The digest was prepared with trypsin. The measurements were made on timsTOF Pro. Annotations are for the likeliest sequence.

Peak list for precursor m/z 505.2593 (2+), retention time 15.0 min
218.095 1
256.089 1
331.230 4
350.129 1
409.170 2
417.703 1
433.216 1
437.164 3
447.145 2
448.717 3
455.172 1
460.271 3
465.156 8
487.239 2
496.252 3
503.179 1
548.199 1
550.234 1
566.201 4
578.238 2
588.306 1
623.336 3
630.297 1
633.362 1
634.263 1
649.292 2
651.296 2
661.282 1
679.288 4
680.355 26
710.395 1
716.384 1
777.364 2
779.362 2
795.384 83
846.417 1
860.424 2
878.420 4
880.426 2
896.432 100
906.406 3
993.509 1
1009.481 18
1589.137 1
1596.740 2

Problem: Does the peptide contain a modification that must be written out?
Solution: No, there is none to report.

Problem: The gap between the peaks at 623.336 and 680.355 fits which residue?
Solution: The spacing of 57.019 matches glycine (G), whose residue mass is 57.021.

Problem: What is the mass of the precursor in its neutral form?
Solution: A neutral mass of 1008.504 Da follows from (m/z − 1.00728) × 2.

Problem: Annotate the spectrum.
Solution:
* 331.230 = y3 +IAK
* 460.271 = y4 +E
* 623.336 = y5 +Y
* 680.355 = y6 +G
* 795.384 = y7 +D
* 896.432 = y8 +T
* 448.717 = y8^2
* 679.288 = b6
* 777.364 = y7-18
* 878.420 = y8-18
* 661.282 = b6-18
* 651.296 = a6
* 496.252 = precursor-18^2
* 350.129 = int. GYE
* 437.164 = int. TDGY
* 465.156 = int. DGYE

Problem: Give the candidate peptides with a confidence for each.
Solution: ITDGYEIAK 0.99

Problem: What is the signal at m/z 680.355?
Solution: m/z 680.355 is y6: the last 6 residues (GYEIAK), charge 1+.